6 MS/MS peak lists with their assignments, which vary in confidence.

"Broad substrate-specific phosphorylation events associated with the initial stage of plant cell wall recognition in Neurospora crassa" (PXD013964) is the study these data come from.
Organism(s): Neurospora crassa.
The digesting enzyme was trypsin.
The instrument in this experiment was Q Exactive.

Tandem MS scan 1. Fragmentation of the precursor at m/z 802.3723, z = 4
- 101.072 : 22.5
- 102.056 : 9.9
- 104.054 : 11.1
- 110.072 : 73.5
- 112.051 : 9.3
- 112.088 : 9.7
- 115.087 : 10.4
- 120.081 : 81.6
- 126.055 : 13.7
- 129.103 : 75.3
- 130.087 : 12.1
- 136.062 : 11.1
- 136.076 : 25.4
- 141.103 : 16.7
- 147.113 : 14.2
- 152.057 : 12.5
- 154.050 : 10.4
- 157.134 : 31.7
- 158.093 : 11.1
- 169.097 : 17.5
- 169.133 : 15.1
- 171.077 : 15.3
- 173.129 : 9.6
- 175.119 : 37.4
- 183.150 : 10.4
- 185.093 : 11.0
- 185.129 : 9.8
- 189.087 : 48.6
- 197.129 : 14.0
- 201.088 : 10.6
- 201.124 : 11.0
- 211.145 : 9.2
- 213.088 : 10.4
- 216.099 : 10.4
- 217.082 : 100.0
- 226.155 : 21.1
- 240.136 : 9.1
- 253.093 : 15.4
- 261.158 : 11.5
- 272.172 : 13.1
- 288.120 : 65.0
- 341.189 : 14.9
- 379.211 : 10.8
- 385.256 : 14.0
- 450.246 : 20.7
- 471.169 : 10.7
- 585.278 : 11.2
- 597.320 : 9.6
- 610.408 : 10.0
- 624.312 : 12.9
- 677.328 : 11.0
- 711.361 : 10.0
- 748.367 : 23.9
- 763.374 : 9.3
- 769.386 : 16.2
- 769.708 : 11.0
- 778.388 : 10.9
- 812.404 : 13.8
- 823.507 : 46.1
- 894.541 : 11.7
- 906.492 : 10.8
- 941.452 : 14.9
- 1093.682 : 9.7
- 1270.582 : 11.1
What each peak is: y1 at 175.12 | y3 at 379.21 | y4 at 450.25 | y5 at 597.32 | y6 at 711.36 | y7 at 812.40 | y8 at 941.45 | y11 at 1270.58 | y13++ at 748.37 | b2 at 217.08 | b3 at 288.12 | y1-NH3 at 158.09 | a2 at 189.09 | imm(E) at 102.06 | imm(M) at 104.05 | imm(R-NH3) at 112.09 | imm(F) at 120.08
Possible sequences:
1) SEAIASSRNS[+79.9663]PLSMLSPKDDVETNFAFGR (0.60)
2) SEAIAS[+79.9663]SRNSPLSMLSPKDDVETNFAFGR (0.10)
3) SEAIASS[+79.9663]RNSPLSMLSPKDDVETNFAFGR (0.05)
4) SEAIASSRNSPLSMLS[+79.9663]PKDDVETNFAFGR (0.05)
5) something else (0.20)
Precursor neutral mass: 3205.460 Da

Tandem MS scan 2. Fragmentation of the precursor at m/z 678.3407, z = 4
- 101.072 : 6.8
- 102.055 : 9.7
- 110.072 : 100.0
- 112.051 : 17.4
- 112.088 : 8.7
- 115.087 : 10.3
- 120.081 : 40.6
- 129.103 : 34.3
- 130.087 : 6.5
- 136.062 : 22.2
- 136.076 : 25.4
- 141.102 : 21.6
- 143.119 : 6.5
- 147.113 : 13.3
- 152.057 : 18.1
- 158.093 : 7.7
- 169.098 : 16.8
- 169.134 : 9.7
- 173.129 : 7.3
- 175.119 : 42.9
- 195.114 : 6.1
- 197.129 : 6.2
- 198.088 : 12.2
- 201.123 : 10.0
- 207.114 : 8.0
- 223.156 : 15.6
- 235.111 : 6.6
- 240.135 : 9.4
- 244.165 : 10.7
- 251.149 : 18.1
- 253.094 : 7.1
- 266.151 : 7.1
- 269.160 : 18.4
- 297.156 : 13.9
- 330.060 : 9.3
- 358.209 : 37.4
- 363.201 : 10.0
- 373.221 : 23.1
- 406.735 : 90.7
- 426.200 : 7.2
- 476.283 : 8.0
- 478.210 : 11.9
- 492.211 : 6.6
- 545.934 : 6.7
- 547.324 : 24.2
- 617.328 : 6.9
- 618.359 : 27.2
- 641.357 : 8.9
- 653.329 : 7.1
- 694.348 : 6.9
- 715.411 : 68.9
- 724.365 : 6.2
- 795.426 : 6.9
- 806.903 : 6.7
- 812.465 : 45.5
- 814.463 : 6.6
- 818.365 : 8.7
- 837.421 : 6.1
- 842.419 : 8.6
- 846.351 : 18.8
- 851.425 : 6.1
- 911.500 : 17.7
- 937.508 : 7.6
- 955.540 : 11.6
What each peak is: y1 at 175.12 | y3 at 363.20 | y4 at 476.28 | y5 at 547.32 | y6 at 618.36 | y7 at 715.41 | y7++ at 358.21 | y8 at 812.47 | y8++ at 406.74 | y1-NH3 at 158.09 | b3-H3PO4 at 198.09 | b4-H3PO4 at 297.16 | b5-H3PO4 at 426.20 | b7-H3PO4 at 653.33 | b8-H3PO4 at 724.37 | b17-H3PO4++ at 851.43 | a2 at 101.07 | internal PA-CO at 141.10 | internal PA at 169.10 | internal VP-CO at 169.13 | internal PP at 195.11 | internal VP at 197.13 | internal LH-CO at 223.16 | internal PAA at 240.14 | internal LH at 251.15 | internal PPA at 266.15 | imm(E) at 102.06 | imm(H) at 110.07 | imm(R-NH3) at 112.09
Possible sequences:
1) AGS[+79.9663]VENLAALLHM[+15.9949]HSTAVPPAALTSR (0.80)
2) AGSVENLAALLHM[+15.9949]HS[+79.9663]TAVPPAALTSR (0.10)
3) AGSVENLAALLHM[+15.9949]HST[+79.9663]AVPPAALTSR (0.05)
Precursor neutral mass: 2709.334 Da

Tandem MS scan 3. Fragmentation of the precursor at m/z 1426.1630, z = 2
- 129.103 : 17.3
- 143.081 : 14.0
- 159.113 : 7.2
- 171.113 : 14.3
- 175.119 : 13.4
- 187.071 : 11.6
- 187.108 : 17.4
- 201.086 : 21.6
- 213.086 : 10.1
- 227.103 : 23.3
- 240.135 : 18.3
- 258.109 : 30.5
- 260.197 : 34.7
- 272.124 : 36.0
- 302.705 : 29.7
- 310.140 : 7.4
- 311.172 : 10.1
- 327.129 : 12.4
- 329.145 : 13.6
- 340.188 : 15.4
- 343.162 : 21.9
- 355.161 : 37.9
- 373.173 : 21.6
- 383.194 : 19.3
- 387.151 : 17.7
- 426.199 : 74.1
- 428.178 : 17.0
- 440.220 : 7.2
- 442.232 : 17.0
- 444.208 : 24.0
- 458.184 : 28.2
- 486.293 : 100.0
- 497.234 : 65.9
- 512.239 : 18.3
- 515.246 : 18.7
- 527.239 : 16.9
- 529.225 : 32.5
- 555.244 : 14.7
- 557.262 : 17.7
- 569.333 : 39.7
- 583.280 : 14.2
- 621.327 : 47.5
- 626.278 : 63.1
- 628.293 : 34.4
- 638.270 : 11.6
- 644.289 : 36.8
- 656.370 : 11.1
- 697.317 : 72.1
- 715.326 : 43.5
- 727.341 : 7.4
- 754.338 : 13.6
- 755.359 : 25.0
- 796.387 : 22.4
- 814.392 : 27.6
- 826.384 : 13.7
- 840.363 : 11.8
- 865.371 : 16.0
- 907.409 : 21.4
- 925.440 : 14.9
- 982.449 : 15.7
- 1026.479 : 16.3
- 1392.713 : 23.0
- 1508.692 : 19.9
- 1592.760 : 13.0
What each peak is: y2 at 260.20 | y4 at 486.29 | y6 at 754.34 | y8 at 982.45 | y13 at 1508.69 | b2 at 187.11 | b4 at 373.17 | b5 at 444.21 | b6 at 515.25 | b7 at 644.29 | b8 at 715.33 | b9 at 814.39 | y1-H2O at 129.10 | y5-H3PO4 at 569.33 | y7-H2O at 865.37 | b3-H2O at 240.14 | b4-H2O at 355.16 | b5-H2O at 426.20 | b6-H2O at 497.23 | b7-H2O at 626.28 | b8-H2O at 697.32 | b9-H2O at 796.39 | b11-H2O at 1026.48 | a2 at 159.11 | internal AA at 143.08 | internal VA at 171.11 | internal AD at 187.07 | internal AE at 201.09 | internal PD at 213.09 | internal EP at 227.10 | internal ADA at 258.11 | internal AAE at 272.12 | internal ADAA at 329.15 | internal PEL at 340.19 | internal AAEA at 343.16 | internal DAAE at 387.15 | internal PDSQ at 428.18
Possible sequences:
1) SVADAAEAVETVAEPDSQVVEST[+79.9663]PELK (0.85)
2) SVADAAEAVETVAEPDSQVVES[+79.9663]TPELK (0.15)
Precursor mass error: +1.9 ppm
Precursor neutral mass: 2850.311 Da

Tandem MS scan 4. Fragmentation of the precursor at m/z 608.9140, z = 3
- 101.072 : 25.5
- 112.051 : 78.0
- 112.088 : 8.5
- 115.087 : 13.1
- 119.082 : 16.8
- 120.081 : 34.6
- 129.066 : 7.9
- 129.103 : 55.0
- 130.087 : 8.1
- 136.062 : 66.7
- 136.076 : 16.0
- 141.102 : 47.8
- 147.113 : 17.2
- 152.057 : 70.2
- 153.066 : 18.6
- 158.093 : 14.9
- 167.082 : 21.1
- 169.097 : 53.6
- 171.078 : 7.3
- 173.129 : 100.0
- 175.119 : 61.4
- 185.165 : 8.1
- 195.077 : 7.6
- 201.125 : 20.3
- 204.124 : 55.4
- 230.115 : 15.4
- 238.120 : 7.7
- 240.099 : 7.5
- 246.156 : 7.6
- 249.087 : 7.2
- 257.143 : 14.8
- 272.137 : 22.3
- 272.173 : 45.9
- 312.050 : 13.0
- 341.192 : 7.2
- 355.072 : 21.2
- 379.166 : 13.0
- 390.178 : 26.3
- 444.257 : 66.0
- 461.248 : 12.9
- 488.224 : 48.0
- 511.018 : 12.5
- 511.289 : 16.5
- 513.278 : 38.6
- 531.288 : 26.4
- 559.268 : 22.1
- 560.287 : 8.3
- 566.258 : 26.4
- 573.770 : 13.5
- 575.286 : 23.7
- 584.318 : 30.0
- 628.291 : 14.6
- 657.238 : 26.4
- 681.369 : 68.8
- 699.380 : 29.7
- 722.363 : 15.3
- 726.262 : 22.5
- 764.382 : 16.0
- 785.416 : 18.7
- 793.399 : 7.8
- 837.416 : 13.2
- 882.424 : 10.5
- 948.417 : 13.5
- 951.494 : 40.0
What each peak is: y1 at 175.12 | y2 at 246.16 | y4 at 444.26 | y7++ at 390.18 | b2 at 272.14 | b5 at 657.24 | y1-NH3 at 158.09 | y5-H3PO4 at 513.28 | y5-H3PO4++ at 257.14 | y6-H3PO4 at 584.32 | y7-H3PO4 at 681.37 | y7-H3PO4++ at 341.19 | b4-H3PO4 at 488.22 | b5-H3PO4 at 559.27 | b6-H2O at 726.26 | b9-H3PO4 at 948.42 | imm(R-NH3) at 112.09 | imm(F) at 120.08
Possible sequences:
1) RDS[+79.9663]FASSTNPAS[+79.9663]PTAR (0.98)
Precursor mass error: -2.1 ppm
Precursor neutral mass: 1823.720 Da

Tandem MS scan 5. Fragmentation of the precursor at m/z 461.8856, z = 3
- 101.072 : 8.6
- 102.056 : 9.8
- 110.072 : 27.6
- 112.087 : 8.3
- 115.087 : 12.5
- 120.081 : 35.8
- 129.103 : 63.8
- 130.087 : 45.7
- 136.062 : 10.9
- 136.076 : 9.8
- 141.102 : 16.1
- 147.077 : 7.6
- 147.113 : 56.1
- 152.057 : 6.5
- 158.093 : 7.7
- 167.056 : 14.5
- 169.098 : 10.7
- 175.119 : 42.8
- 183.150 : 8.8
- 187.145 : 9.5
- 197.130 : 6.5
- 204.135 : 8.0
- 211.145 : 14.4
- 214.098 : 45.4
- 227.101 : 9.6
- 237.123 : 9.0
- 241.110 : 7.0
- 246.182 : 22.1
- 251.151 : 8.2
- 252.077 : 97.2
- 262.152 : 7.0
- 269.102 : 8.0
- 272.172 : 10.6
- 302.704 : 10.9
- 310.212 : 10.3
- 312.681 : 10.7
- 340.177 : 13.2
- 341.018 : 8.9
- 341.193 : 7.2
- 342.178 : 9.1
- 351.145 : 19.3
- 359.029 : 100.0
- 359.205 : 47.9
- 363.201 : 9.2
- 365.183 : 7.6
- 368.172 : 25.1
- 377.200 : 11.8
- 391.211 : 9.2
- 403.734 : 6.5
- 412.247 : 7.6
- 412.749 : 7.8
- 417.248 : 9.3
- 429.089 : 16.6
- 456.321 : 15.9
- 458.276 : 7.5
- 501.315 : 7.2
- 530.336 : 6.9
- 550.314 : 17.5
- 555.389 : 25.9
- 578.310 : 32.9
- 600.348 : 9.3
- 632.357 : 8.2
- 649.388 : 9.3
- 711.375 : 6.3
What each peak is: y1 at 175.12 | y2 at 262.15 | y3 at 359.21 | y4 at 458.28 | y1-NH3 at 158.09 | y3-H2O at 341.19 | y3-NH3 at 342.18 | a2 at 147.08 | imm(R-NH3) at 112.09 | imm(F) at 120.08
Possible sequences:
1) SSSRPPS[+79.9663]FVPSR (0.60)
2) S[+79.9663]SSRPPSFVPSR (0.10)
3) SSS[+79.9663]RPPSFVPSR (0.10)
4) SS[+79.9663]SRPPSFVPSR (0.10)
Precursor neutral mass: 1382.635 Da

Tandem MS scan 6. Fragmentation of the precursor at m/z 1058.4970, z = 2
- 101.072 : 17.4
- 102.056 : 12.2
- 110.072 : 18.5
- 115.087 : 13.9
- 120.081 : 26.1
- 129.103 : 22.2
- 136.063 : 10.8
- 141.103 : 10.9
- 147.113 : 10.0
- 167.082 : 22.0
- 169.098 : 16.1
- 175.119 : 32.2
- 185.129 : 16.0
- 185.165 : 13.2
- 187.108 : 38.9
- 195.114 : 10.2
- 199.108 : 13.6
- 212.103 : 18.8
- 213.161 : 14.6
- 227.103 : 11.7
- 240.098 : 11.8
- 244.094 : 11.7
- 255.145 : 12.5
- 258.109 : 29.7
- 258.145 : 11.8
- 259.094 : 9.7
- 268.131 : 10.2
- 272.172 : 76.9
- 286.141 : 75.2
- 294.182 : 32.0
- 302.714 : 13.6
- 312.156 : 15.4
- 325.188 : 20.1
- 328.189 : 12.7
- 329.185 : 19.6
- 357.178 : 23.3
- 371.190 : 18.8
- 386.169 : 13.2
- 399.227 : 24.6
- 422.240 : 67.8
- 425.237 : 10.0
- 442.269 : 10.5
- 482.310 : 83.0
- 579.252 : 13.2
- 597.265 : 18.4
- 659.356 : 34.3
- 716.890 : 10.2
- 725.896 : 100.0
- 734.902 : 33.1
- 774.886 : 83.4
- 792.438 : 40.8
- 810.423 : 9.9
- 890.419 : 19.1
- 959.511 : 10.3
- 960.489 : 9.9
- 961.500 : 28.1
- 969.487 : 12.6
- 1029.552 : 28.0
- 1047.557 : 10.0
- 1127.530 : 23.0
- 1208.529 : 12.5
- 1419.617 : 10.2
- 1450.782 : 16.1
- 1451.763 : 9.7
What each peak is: y1 at 175.12 | y2 at 272.17 | y4 at 482.31 | y8 at 890.42 | b3 at 286.14 | b4 at 399.23 | y2-NH3 at 255.15 | y8-H3PO4 at 792.44 | y11-H3PO4 at 1127.53 | y15-H3PO4++ at 774.89 | b3-H2O at 268.13 | a3 at 258.15 | internal PPV at 294.18 | internal PVQ at 325.19 | internal DVL at 328.19 | internal PPVQ at 422.24 | imm(Q) at 101.07
Possible sequences:
1) ADVLAPPVQPAS[+79.9663]PSGS[+79.9663]PLPR (0.80)
2) ADVLAPPVQPAS[+79.9663]PS[+79.9663]GSPLPR (0.10)
Precursor neutral mass: 2114.979 Da